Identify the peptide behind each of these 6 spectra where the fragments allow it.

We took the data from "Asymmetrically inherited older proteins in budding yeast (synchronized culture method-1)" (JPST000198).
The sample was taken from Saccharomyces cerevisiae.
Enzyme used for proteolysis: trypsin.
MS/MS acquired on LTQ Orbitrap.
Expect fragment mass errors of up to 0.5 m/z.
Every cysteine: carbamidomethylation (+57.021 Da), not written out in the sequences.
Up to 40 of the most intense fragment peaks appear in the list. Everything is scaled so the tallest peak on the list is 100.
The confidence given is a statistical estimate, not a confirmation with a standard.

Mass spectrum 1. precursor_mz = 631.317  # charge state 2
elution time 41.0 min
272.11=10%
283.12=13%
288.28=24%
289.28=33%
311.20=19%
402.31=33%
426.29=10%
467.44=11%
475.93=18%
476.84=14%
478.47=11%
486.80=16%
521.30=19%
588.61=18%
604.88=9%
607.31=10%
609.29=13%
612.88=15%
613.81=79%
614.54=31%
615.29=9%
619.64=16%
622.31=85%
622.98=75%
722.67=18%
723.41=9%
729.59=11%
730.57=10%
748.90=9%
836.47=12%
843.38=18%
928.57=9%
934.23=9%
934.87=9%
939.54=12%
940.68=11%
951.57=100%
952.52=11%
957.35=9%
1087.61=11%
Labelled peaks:
| m/z | ion |
|---|---|
| 521.30 | y4+ |
| 836.47 | y7+ +NSN |
| 951.57 | y8+ +D |
| 311.20 | b2+ +FY |
| 426.29 | b3+ +D |
| 609.29 | b5-H2O+ |
| 723.41 | b6-H2O+ |
| 283.12 | a2+ |
| 939.54 | a8+ |
| 622.31 | precursor-H2O++ |
| 952.52 | y8+ M+1 |
ID: FYDNSNLINR(+6), 60%

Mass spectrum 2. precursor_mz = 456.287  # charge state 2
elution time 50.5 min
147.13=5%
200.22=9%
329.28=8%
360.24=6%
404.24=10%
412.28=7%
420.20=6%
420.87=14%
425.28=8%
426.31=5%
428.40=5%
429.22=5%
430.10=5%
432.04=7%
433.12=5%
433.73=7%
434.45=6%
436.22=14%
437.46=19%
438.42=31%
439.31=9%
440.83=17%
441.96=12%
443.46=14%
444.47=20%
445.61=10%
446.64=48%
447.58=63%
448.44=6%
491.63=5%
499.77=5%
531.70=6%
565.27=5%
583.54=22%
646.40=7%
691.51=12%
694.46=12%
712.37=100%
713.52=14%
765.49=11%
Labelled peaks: none
ID: unassigned

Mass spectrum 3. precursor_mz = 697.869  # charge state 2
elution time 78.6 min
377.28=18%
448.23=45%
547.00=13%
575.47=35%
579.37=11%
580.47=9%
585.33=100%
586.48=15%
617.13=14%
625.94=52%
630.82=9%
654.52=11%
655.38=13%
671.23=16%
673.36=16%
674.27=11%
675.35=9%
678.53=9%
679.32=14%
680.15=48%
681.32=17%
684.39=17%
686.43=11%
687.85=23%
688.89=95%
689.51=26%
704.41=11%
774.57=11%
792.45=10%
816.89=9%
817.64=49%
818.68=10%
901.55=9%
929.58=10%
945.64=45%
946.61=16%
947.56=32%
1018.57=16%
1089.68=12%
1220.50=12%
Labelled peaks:
| m/z | ion |
|---|---|
| 704.41 | y6+ |
| 817.64 | y7+ +I |
| 945.64 | y8+ +Q |
| 547.00 | y9++ +F |
| 575.47 | y10++ +G |
| 625.94 | y11++ +T |
| 673.36 | b7-H2O+ |
| 688.89 | precursor-H2O++ |
| 818.68 | y7+ M+1 |
| 946.61 | y8+ M+1 |
ID: GSTGFQILHAAMR(+6), 99%

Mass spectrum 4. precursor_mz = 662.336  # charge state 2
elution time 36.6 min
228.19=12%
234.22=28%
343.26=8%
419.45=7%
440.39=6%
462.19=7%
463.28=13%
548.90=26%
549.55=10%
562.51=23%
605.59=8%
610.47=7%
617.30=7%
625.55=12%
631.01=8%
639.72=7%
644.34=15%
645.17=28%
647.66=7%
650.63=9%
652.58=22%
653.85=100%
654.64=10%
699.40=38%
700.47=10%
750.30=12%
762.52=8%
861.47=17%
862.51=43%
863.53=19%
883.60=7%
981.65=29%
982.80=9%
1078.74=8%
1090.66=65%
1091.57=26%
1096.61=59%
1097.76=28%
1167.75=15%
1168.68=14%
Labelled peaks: none
ID: none found

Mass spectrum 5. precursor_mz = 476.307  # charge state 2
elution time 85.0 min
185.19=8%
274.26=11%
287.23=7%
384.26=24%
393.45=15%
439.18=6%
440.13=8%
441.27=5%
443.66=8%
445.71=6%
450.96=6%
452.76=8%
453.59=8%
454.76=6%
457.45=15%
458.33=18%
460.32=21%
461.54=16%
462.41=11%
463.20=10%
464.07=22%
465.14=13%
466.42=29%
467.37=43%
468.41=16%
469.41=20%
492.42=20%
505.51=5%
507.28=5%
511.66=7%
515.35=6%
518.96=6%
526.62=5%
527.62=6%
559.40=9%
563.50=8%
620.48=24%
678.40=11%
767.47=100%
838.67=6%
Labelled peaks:
| m/z | ion |
|---|---|
| 393.45 | y3+ +LVR(+6) |
| 492.42 | y4+ +V |
| 563.50 | y5+ +A |
| 620.48 | y6+ +G |
| 767.47 | y7+ +F |
| 384.26 | y7++ |
| 838.67 | y8+ +A |
| 185.19 | b2+ +IA |
| 460.32 | b5+ +FGA |
| 559.40 | b6+ +V |
| 467.37 | precursor-H2O++ |
ID: IAFGAVLVR(+6), 99%

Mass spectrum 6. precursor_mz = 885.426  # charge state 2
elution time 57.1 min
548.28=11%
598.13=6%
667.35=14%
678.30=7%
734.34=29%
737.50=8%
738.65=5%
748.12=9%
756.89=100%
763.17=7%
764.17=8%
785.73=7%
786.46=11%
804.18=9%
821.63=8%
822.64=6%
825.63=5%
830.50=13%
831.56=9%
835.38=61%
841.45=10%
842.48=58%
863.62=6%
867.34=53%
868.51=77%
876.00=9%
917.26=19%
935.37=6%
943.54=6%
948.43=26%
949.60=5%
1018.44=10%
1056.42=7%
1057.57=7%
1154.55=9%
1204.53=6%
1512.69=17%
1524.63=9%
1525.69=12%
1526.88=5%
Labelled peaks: none
ID: unassigned